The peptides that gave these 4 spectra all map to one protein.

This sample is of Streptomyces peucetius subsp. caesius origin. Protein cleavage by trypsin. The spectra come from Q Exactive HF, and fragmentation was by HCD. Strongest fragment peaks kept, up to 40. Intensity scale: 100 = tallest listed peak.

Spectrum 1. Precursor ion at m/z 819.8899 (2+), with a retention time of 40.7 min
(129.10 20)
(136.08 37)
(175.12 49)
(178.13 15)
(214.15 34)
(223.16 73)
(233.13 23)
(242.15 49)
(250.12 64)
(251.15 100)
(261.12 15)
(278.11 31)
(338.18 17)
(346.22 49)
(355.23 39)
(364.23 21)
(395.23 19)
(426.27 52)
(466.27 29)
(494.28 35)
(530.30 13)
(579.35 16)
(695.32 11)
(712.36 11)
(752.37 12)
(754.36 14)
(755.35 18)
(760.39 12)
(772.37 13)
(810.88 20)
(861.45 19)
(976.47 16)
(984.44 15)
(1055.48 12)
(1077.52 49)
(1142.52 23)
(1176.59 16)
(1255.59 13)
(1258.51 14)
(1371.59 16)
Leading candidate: HLISWDDYDRYR (prob. 99%)
Ion assignments:
(129.10 20) <?>
(136.08 37) <imm. Y>
(175.12 49) <y1>
(178.13 15) <?>
(214.15 34) <?>
(223.16 73) <a2>
(233.13 23) <?>
(242.15 49) <?>
(250.12 64) <?>
(251.15 100) <b2>
(261.12 15) <?>
(278.11 31) <?>
(338.18 17) <y2>
(346.22 49) <b3-H2O>
(355.23 39) <?>
(364.23 21) <b3>
(395.23 19) <?>
(426.27 52) <?>
(466.27 29) <?>
(494.28 35) <y3>
(530.30 13) <?>
(579.35 16) <?>
(695.32 11) <?>
(712.36 11) <?>
(752.37 12) <b6>
(754.36 14) <y5-H2O>
(755.35 18) <y5-NH3>
(760.39 12) <?>
(772.37 13) <y5>
(810.88 20) <precursor-H2O(2+)>
(861.45 19) <?>
(976.47 16) <?>
(984.44 15) <?>
(1055.48 12) <?>
(1077.52 49) <?>
(1142.52 23) <?>
(1176.59 16) <?>
(1255.59 13) <?>
(1258.51 14) <y9-NH3>
(1371.59 16) <y10-NH3>

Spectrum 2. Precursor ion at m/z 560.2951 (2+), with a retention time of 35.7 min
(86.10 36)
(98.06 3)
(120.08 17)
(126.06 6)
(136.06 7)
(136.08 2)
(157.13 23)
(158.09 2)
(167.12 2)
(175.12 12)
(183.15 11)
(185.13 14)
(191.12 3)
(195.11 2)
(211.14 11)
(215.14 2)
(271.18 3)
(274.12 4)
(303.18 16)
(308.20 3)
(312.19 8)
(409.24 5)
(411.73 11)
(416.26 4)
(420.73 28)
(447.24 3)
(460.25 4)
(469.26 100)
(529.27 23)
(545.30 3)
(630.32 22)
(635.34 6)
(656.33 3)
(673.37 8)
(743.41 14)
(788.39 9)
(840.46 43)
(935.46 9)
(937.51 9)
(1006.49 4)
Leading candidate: IAFDQEIQR (prob. 99%)
Ion assignments:
(86.10 36) <imm. L/I>
(98.06 3) <?>
(120.08 17) <imm. F>
(126.06 6) <?>
(136.06 7) <?>
(136.08 2) <?>
(157.13 23) <a2>
(158.09 2) <y1-NH3>
(167.12 2) <b2-H2O>
(175.12 12) <y1>
(183.15 11) <?>
(185.13 14) <b2>
(191.12 3) <?>
(195.11 2) <?>
(211.14 11) <?>
(215.14 2) <?>
(271.18 3) <?>
(274.12 4) <?>
(303.18 16) <y2>
(308.20 3) <?>
(312.19 8) <?>
(409.24 5) <?>
(411.73 11) <?>
(416.26 4) <y3>
(420.73 28) <?>
(447.24 3) <?>
(460.25 4) <?>
(469.26 100) <?>
(529.27 23) <?>
(545.30 3) <y4>
(630.32 22) <?>
(635.34 6) <?>
(656.33 3) <y5-NH3>
(673.37 8) <y5>
(743.41 14) <?>
(788.39 9) <y6>
(840.46 43) <?>
(935.46 9) <y7>
(937.51 9) <?>
(1006.49 4) <y8>

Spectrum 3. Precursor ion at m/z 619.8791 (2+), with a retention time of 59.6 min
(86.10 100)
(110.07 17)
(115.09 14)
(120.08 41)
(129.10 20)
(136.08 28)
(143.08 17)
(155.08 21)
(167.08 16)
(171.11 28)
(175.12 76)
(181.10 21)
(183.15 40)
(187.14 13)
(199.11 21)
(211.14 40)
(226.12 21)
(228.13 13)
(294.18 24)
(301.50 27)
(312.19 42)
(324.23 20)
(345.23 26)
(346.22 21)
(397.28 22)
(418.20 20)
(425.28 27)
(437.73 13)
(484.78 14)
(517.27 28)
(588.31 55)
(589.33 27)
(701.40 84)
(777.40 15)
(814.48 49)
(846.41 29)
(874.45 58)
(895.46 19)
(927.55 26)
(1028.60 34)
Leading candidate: LPTLLLAVGADR (prob. 99%)
Ion assignments:
(86.10 100) <imm. L/I>
(110.07 17) <?>
(115.09 14) <?>
(120.08 41) <?>
(129.10 20) <?>
(136.08 28) <?>
(143.08 17) <?>
(155.08 21) <?>
(167.08 16) <?>
(171.11 28) <int AV>
(175.12 76) <y1>
(181.10 21) <int PT-H2O>
(183.15 40) <a2>
(187.14 13) <?>
(199.11 21) <int PT>
(211.14 40) <b2>
(226.12 21) <?>
(228.13 13) <int AVG>
(294.18 24) <b3-H2O>
(301.50 27) <?>
(312.19 42) <b3>
(324.23 20) <?>
(345.23 26) <?>
(346.22 21) <?>
(397.28 22) <a4>
(418.20 20) <y4>
(425.28 27) <b4>
(437.73 13) <?>
(484.78 14) <?>
(517.27 28) <y5>
(588.31 55) <y6>
(589.33 27) <?>
(701.40 84) <y7>
(777.40 15) <?>
(814.48 49) <y8>
(846.41 29) <?>
(874.45 58) <?>
(895.46 19) <?>
(927.55 26) <y9>
(1028.60 34) <y10>

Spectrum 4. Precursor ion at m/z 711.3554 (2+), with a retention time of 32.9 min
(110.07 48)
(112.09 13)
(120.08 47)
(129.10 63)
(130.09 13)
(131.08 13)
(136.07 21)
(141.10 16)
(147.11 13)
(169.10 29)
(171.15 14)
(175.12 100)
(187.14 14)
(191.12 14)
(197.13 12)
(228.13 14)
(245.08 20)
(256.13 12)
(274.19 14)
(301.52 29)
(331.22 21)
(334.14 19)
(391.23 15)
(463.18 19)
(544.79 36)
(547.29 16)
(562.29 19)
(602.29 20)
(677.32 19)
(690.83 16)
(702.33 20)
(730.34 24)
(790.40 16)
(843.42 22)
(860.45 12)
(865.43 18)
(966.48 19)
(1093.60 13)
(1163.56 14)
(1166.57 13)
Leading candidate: FADEVIAESERR (prob. 99%)
Ion assignments:
(110.07 48) <?>
(112.09 13) <imm. R-NH3>
(120.08 47) <imm. F>
(129.10 63) <?>
(130.09 13) <?>
(131.08 13) <?>
(136.07 21) <?>
(141.10 16) <?>
(147.11 13) <?>
(169.10 29) <?>
(171.15 14) <?>
(175.12 100) <y1>
(187.14 14) <?>
(191.12 14) <a2>
(197.13 12) <?>
(228.13 14) <?>
(245.08 20) <?>
(256.13 12) <?>
(274.19 14) <?>
(301.52 29) <?>
(331.22 21) <y2>
(334.14 19) <b3>
(391.23 15) <?>
(463.18 19) <b4>
(544.79 36) <y9(2+)>
(547.29 16) <y4>
(562.29 19) <?>
(602.29 20) <y10(2+)>
(677.32 19) <?>
(690.83 16) <?>
(702.33 20) <precursor-H2O(2+)>
(730.34 24) <y6-NH3>
(790.40 16) <?>
(843.42 22) <y7-NH3>
(860.45 12) <y7>
(865.43 18) <?>
(966.48 19) <?>
(1093.60 13) <?>
(1163.56 14) <?>
(1166.57 13) <?>

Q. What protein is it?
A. Lysine--tRNA ligase (lysS, A0ABY6I9K9).

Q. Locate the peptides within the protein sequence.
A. FADEVIAESERR (17-28), HLISWDDYDRYR (73-84), IAFDQEIQR (363-371), LPTLLLAVGADR (559-570).

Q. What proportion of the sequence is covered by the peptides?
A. The coverage comes to 45 of 577 residues, or 8%.